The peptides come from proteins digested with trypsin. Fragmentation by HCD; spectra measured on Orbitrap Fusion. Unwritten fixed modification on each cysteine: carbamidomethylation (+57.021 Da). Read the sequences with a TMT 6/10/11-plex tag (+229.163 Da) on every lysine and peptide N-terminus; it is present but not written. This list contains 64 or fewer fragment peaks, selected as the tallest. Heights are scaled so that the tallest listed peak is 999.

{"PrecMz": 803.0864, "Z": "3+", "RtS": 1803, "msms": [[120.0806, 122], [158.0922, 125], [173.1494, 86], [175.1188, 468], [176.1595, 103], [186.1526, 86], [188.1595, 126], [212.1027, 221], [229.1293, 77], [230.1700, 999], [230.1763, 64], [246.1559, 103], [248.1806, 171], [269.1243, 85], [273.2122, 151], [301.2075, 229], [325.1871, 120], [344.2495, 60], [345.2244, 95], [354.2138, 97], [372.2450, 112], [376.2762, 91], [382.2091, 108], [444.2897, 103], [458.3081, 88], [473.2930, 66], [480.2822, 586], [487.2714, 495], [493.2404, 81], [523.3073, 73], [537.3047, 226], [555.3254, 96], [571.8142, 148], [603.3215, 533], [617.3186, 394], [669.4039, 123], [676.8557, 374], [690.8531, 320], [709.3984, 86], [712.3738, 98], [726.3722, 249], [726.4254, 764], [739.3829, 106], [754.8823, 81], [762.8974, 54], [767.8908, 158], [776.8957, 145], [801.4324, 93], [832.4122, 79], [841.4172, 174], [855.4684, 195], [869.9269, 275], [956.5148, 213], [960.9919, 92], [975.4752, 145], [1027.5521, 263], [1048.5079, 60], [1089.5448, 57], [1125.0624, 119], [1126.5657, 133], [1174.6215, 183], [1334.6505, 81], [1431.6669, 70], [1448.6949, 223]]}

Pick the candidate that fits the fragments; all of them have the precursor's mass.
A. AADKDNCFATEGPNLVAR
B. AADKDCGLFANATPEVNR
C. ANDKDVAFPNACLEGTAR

Best fit: A
The b and y ions that match come to 25 for A, 7 for B and 4 for C.

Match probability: 99%
Ions assigned: 120.0806 imm. F, 158.0922 y1-NH3, 175.1188 y1, 212.1027 internal-PN, 229.1293 y2-NH3, 230.1700 tag ion, 246.1559 y2, 269.1243 internal-GPN, 273.2122 a1, 301.2075 b1, 325.1871 internal-PNL, 344.2495 a2, 345.2244 y3, 372.2450 b2, 382.2091 internal-GPNL, 458.3081 y4, 473.2930 internal-DK, 480.2822 b5 2+, 487.2714 b3, 537.3047 b6 2+, 555.3254 y5-NH3, 617.3186 b7 2+, 669.4039 y6, 690.8531 b8 2+, 709.3984 y7-NH3, 726.3722 b9 2+, 726.4254 y7, 767.8908 b10-H2O 2+, 776.8957 b10 2+, 832.4122 b11-H2O 2+, 841.4172 b11 2+, 855.4684 y8, 869.9269 b12 2+, 956.5148 y9, 960.9919 y15 2+, 975.4752 b14 2+, 1027.5521 y10, 1174.6215 y11, 1334.6505 y12, 1431.6669 y13-NH3, 1448.6949 y13